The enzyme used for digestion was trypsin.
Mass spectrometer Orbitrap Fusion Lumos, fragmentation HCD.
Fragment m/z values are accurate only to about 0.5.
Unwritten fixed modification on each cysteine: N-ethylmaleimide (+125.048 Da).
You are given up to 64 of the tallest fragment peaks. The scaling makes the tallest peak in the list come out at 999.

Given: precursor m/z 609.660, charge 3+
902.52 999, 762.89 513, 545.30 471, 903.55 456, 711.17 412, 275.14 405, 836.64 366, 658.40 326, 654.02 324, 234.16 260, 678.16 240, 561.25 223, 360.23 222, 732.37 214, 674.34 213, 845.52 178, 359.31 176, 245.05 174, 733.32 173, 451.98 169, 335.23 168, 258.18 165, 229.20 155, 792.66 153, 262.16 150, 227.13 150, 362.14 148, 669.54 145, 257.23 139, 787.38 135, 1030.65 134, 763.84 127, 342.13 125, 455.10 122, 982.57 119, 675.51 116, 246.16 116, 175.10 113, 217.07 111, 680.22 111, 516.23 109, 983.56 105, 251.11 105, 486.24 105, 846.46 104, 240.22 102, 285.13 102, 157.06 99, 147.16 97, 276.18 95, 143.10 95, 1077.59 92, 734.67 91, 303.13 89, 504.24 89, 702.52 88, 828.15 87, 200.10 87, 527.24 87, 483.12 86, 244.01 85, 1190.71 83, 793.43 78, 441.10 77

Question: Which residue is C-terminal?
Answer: K, that is, lysine.

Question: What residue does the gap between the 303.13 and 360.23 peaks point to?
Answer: Peak-to-peak difference 57.10; matches glycine (G), residue mass 57.02.

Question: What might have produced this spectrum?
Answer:
#1 (ac)-IFGIADDAHIGNLLTSK, probability 85%
#2 something else, probability 15%

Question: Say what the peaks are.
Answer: [(762.89, "y15(2+)"), (275.14, "a2"), (836.64, "y16(2+)"), (658.40, "y6-17"), (234.16, "y2"), (678.16, "y13(2+)"), (561.25, "y5"), (360.23, "b3"), (732.37, "y7"), (845.52, "y8"), (335.23, "y3"), (982.57, "y9 or b9"), (846.46, "y8 iso1"), (285.13, "b2-18"), (147.16, "y1"), (1077.59, "b10-18"), (734.67, "y14(2+)"), (303.13, "b2"), (527.24, "y10(2+)")]

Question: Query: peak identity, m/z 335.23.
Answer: m/z 335.23 represents y3, namely the last 3 residues (TSK), charge 1+.

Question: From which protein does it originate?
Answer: Protein C-mannosyl-transferase DPY19L1 (DPY19L1, Q2PZI1, Homo sapiens), residues 361 to 377 (other genes whose proteins hold it: 1).

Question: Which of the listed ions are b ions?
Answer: b2 and b3.

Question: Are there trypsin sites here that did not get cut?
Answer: Zero.